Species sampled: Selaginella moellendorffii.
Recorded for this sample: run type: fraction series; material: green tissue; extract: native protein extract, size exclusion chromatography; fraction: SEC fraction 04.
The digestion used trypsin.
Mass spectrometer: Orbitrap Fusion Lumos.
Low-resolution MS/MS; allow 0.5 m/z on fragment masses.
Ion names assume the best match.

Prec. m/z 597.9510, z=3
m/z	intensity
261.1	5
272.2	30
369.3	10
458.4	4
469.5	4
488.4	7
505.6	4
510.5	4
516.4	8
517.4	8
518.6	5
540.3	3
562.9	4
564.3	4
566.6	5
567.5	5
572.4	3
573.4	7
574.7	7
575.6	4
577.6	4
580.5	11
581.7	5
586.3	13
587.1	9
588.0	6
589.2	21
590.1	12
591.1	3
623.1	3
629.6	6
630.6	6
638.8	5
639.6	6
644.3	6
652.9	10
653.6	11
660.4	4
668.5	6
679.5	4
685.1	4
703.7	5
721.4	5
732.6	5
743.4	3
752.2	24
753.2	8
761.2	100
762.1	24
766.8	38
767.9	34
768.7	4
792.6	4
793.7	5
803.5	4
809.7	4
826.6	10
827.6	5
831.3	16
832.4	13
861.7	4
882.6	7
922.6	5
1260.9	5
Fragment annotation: y2+ (272.2), y4+ (488.4), y6+ (644.3), y13++ (766.8), y14++ (831.3), b2+ (261.1), b5+ (660.4), b9++ (574.7), b11++ (652.9), b13++ (761.2)
Peptide call: MEYVHPYLDGVTDPR 99%
Modified residues: none | Molecular formula: C80H118N20O25S | Calculated mass: 1790.8298 Da | Cleavages seen: 6 of 14 | Protein: Uncharacterized protein (SELMODRAFT_270688, D8R9E2) | Location: 287-301 | Organism: Selaginella moellendorffii | Precursor neutral mass: 1790.831 Da | Order taken from the database: Y3-H5, P6-D9, G10-V11, T12-D13, P14-R15